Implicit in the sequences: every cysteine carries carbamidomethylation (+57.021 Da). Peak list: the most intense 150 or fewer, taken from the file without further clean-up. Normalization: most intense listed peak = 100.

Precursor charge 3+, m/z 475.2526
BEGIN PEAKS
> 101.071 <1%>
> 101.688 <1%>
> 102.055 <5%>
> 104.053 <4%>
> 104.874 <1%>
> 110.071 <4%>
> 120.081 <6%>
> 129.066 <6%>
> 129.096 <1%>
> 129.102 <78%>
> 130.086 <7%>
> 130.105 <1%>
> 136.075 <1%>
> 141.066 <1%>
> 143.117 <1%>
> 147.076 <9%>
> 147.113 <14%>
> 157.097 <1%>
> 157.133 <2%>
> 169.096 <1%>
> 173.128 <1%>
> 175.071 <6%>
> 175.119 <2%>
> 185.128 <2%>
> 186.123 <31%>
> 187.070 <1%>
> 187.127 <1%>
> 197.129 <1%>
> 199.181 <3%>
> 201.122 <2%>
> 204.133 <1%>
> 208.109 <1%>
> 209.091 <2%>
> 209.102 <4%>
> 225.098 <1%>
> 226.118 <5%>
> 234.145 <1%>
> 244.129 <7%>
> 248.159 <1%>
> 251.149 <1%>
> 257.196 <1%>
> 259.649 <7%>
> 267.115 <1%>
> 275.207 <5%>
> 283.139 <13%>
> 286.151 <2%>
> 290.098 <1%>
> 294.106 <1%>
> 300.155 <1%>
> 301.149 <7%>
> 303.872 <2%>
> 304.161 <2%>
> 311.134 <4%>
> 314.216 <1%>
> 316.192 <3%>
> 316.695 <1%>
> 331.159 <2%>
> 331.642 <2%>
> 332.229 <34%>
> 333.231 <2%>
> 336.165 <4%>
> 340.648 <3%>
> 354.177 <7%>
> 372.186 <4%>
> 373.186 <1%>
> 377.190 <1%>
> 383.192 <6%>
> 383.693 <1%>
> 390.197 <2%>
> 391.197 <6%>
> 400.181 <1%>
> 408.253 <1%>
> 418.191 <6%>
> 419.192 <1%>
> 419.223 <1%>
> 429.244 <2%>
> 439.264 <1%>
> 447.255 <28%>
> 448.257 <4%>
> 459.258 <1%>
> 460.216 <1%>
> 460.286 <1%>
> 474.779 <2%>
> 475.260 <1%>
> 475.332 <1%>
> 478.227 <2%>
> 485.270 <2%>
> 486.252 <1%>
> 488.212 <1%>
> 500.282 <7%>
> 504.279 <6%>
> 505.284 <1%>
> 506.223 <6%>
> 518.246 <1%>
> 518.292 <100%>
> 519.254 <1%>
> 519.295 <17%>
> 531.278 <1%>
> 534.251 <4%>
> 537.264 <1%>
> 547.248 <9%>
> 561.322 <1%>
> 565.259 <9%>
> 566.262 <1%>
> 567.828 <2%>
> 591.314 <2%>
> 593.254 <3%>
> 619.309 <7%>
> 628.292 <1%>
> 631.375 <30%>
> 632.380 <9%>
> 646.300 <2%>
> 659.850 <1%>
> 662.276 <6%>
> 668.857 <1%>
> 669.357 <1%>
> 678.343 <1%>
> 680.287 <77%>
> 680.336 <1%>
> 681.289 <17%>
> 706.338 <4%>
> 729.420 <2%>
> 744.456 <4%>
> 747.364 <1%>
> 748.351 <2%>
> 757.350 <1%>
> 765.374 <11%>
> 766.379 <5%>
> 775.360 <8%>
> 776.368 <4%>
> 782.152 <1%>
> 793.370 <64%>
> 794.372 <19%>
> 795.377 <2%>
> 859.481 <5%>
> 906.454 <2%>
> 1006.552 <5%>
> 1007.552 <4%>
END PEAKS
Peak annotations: 518.29 y5, 129.10 y1-18, 680.29 b6, 793.37 b7, 332.23 y3, 186.12 int GK, 631.38 y6, 447.26 y4, 794.37 b7 M+1, 519.30 y5 M+1, 681.29 b6 M+1, 147.11 y1, 765.37 a7, 565.26 b5, 632.38 y6 M+1, 147.08 a2, 547.25 b5-18, 775.36 b7-18, 130.09 y1-17, 244.13 int DK, 301.15 int DGK, 500.28 y5-18, 259.65 y5(2+), 391.20 int DKF, 120.08 imm F, 506.22 int DKFD, 418.19 b4, 175.07 b2, 504.28 int KFDI, 662.28 b6-18, 275.21 y2, 1006.55 y9, 766.38 a7 M+1, 859.48 y8, 744.46 y7, 776.37 b7-18 M+1, 1007.55 y9 M+1, 448.26 y4 M+1, 372.19 int ADGK, 340.65 b6(2+), 316.19 y6(2+), 795.38 b7 M+2, 185.13 int IA, 333.23 y3 M+1, 906.45 b8, 331.64 b6-18(2+), 157.13 int IA-28, 390.20 a4, 331.16 int SDK, 567.83 y10(2+), 429.24 y4-18, 478.23 int SDKF, 187.13 int GK M+1, 566.26 b5 M+1, 537.26 a5, 300.16 int IAD, 290.10 b3, 130.11 y1-18 M+1, 400.18 b4-18, 316.70 y6(2+) M+1, 419.19 b4 M+1, 373.19 int ADGK M+1, 187.07 int AD, 505.28 int KFDI M+1, 659.85 y12-18(2+), 257.20 y2-18, 669.36 y12(2+) M+1, 314.22 y3-18, 668.86 y12(2+)
Best hit: SSDKFDIIADGKK
Certainty: 0.99
Chemical formula: C62H102N16O22
Monoisotopic mass: 1422.7355 Da
Precursor mass error: +0.4 ppm
Cleavages seen: 12 of 12
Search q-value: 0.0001
From protein: Titin (TTN, Q8WZ42)
Location: 12453-12465

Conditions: Taxonomy: Homo sapiens. Conditions of this sample: material: right atrium biopsy; clinical group: mitral valve regurgitation; fraction: 2. Enzyme used for proteolysis: trypsin. Fragmentation was carried out by HCD, with Q Exactive as the instrument.